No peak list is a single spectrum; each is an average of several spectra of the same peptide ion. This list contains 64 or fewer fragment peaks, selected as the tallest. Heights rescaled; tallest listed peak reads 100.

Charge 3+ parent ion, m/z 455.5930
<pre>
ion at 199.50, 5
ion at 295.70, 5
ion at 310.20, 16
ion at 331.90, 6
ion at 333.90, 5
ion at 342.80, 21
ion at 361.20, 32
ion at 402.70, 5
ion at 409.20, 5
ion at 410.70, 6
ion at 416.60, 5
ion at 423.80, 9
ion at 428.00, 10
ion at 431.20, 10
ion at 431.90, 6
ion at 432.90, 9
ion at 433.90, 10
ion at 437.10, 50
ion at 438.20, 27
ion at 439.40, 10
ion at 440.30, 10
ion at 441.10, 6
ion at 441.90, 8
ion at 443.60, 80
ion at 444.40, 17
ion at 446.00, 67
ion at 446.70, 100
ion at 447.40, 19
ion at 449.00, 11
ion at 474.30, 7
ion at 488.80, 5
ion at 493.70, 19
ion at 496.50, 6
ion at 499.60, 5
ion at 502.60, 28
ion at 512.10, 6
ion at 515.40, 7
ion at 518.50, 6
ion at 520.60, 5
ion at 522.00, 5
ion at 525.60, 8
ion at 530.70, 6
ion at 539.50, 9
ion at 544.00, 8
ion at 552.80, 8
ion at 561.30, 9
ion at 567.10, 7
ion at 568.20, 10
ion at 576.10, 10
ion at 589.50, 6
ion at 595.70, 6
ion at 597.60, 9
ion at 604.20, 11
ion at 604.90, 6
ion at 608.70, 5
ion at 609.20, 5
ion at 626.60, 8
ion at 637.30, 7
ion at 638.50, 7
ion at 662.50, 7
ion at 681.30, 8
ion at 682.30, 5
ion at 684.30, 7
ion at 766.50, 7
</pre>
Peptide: QHNLPITSLVSR (almost certain, 99%)
Modified residues: none
Elemental formula: C59H101N19O18
Matched intensity: 30%
Bond coverage: 5 of 11
From protein: Protein atp12, mitochondrial (atp12, Q9UT16)
Species: Schizosaccharomyces pombe
Fragment ions:
mz,ion
361.20,y3
437.10,y8^2
446.70,b8^2
474.30,y4
493.70,y9^2 or b9-H2O^2
502.60,b9^2
561.30,y5
662.50,y6

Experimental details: The sample under study is from Schizosaccharomyces pombe. Precursor fragmentation: CID. Low-resolution MS/MS; allow 0.5 m/z on fragment masses.